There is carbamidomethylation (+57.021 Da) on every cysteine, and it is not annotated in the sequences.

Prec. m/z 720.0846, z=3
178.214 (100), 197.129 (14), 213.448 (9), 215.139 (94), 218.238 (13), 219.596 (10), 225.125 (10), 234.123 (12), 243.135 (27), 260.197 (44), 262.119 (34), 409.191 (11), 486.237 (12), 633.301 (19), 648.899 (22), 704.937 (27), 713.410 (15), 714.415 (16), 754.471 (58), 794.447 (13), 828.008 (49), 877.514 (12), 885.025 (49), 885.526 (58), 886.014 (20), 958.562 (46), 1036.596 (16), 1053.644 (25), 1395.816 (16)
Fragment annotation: 260.197 [y2 +LK]; 1053.644 [y9]; 704.937 [y11++ +LK(gg)]; 754.471 [y12++ +V]; 828.008 [y13++ +F]; 885.025 [y14++ +N]; 958.562 [y15++ +F]; 243.135 [b2 +EI]; 225.125 [b2-H2O]; 486.237 [b4-H2O]; 633.301 [b5-H2O]; 215.139 [a2]; 714.415 [precursor-NH3+++]; 234.123 [int FN-CO]; 262.119 [int FN]; 885.526 [y14++ iso1]
Candidate: EIFNFVLK(gg)AIRPQIDLK - 99%
Monoisotopic mass: 2157.2310 Da
Share of listed intensity explained: 68%
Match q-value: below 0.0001
Protein: DNA-dependent protein kinase catalytic subunit (PRKDC, P78527)
Protein positions: 247-263
Precursor neutral mass: 2157.232 Da
Order not fixed by the main ion series: E1-I2, L7-K8, A9-D15, L16-K17

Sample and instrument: organism=Homo sapiens. Sample conditions: strain: HEK293T; material: cells; genotype: mysterin RING finger and RZ finger mutant (H4014N/H4509A) overexpression; extract: K-ε-GG ubiquitin remnant peptide enrichment. The peptides result from digestion with trypsin. Fragmentation: HCD; instrument: Orbitrap Fusion Lumos.